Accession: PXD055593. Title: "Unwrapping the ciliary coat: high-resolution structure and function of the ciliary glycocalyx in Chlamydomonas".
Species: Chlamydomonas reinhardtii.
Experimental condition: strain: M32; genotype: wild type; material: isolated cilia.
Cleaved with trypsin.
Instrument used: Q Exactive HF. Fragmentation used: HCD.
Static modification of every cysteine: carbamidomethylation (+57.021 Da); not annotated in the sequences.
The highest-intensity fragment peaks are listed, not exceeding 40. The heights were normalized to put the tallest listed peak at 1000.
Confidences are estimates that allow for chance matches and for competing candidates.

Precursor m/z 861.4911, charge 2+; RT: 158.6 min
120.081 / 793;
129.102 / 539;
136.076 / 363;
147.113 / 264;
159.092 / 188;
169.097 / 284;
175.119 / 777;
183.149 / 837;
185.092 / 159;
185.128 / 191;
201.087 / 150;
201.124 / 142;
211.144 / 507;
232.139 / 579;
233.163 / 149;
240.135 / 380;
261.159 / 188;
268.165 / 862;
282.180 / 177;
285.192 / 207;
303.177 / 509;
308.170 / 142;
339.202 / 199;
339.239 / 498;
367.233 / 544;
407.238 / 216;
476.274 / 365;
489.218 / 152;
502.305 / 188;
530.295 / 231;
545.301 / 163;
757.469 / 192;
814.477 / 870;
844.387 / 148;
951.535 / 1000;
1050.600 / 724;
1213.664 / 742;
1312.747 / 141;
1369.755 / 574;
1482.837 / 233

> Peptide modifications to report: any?
No, none.

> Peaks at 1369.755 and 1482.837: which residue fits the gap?
It works out to 113.082, which fits leucine or isoleucine (L/I) (residue mass 113.084).

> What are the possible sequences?
AAPLGVYVHGLVLEGAR (confidence 0.99)

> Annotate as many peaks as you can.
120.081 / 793 [?];
129.102 / 539 [?];
136.076 / 363 [imm(Y)];
147.113 / 264 [?];
159.092 / 188 [?];
169.097 / 284 [int(AP)];
175.119 / 777 [y1];
183.149 / 837 [int(PL-CO)];
185.092 / 159 [?];
185.128 / 191 [?];
201.087 / 150 [?];
201.124 / 142 [?];
211.144 / 507 [int(PL)];
232.139 / 579 [?];
233.163 / 149 [?];
240.135 / 380 [b3];
261.159 / 188 [?];
268.165 / 862 [int(PLG)];
282.180 / 177 [int(APL)];
285.192 / 207 [?];
303.177 / 509 [y3];
308.170 / 142 [int(HGL)];
339.202 / 199 [int(APLG)];
339.239 / 498 [?];
367.233 / 544 [int(PLGV)];
407.238 / 216 [int(VHGL)];
476.274 / 365 [y9^2];
489.218 / 152 [?];
502.305 / 188 [?];
530.295 / 231 [int(PLGVY)];
545.301 / 163 [y5];
757.469 / 192 [?];
814.477 / 870 [y8];
844.387 / 148 [?];
951.535 / 1000 [y9];
1050.600 / 724 [y10];
1213.664 / 742 [y11];
1312.747 / 141 [y12];
1369.755 / 574 [y13];
1482.837 / 233 [y14]

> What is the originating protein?
Dynein alpha chain, flagellar outer arm (ODA11, Q39610), residues 4397 to 4413; number of other genes with the same peptide: 1.